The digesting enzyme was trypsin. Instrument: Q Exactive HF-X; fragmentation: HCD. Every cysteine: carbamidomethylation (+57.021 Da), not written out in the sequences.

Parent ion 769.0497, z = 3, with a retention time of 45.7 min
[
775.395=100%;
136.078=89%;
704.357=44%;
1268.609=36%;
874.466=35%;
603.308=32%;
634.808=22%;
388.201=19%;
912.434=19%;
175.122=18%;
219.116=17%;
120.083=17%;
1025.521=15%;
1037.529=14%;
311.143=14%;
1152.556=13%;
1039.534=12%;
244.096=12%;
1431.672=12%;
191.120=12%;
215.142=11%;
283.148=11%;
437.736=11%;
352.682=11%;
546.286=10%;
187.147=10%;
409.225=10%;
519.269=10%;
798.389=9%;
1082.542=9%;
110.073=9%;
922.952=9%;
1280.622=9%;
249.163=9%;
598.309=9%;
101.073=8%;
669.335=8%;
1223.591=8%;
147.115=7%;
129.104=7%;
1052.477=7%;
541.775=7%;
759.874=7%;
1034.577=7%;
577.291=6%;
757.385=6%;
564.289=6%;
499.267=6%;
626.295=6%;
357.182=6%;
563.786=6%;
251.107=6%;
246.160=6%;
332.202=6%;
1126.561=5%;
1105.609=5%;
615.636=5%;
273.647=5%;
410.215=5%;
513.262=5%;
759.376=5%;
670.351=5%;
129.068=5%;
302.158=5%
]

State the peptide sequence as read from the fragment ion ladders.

Precursor m/z 769.0497 at 3+ works out to 2304.127 Da neutral mass.

y ions, from the C-terminus, starting at water plus a proton (19.018):
y1 175.122: +156.104 = R
y2 246.160: +71.038 = A
y3 409.225: +163.065 = Y
y4 546.286: +137.061 = H
y5 603.308: +57.022 = G
y6 704.357: +101.049 = T
y7 775.395: +71.038 = A
y8 874.466: +99.071 = V
y9 1037.529: +163.063 = Y
y10 1152.556: +115.027 = D
y11 1223.591: +71.035 = A
y12 1280.622: +57.031 = G
Delta (MH+ - last y): 1024.51 = residues not identified by this step

Reading the b ions from the N-terminus, with a proton (1.007) as the start:
b2 219.116: +218.109 = a gap that fits A + F (order open)
b3 332.202: +113.086 = L/I
b5 598.309: +266.107 = a gap that fits E + H (order open)
b7 798.389: +200.080 = a gap that fits A + E (order open)
b8 912.434: +114.045 = N
b9 1025.521: +113.087 = L/I
b10 1082.542: +57.021 = G
b(n) 1268.609: +186.067 = a gap that fits W, or A + D, or E + G (order open)
b(n) 1431.672: +163.063 = Y

That gives [218.109 Da]L[266.107 Da][200.080 Da]NLGADYVATGHYAR; these steps do not settle the rest. L stands for leucine or isoleucine, which have the same mass.

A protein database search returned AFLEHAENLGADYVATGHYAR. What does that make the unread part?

- AF: calculated 218.106, observed 218.109
- EH: calculated 266.102, observed 266.107
- AE: calculated 200.080, observed 200.080
Its calculated mass is 2304.092 Da, and the precursor gives 2304.127.

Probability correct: 99%
Peaks accounted for: [(101.073, "internal GA-CO"), (110.073, "imm(H)"), (120.083, "imm(F)"), (129.068, "internal GA"), (136.078, "imm(Y)"), (175.122, "y1"), (191.120, "a2"), (219.116, "b2"), (244.096, "internal EN"), (246.160, "y2"), (273.647, "y4 2+"), (302.158, "y5 2+"), (332.202, "b3"), (352.682, "y6 2+"), (357.182, "internal ENL"), (388.201, "y7 2+"), (409.225, "y3"), (437.736, "y8 2+"), (513.262, "b9 2+"), (519.269, "y9 2+"), (541.775, "b10 2+"), (546.286, "y4"), (577.291, "b11 2+"), (598.309, "b5"), (603.308, "y5"), (626.295, "b12-NH3 2+"), (634.808, "b12 2+"), (704.357, "y6"), (757.385, "y7-H2O"), (775.395, "y7"), (798.389, "b7"), (874.466, "y8"), (912.434, "b8"), (922.952, "y17 2+"), (1025.521, "b9"), (1037.529, "y9"), (1082.542, "b10"), (1152.556, "y10"), (1223.591, "y11"), (1268.609, "b12"), (1280.622, "y12"), (1431.672, "b13")]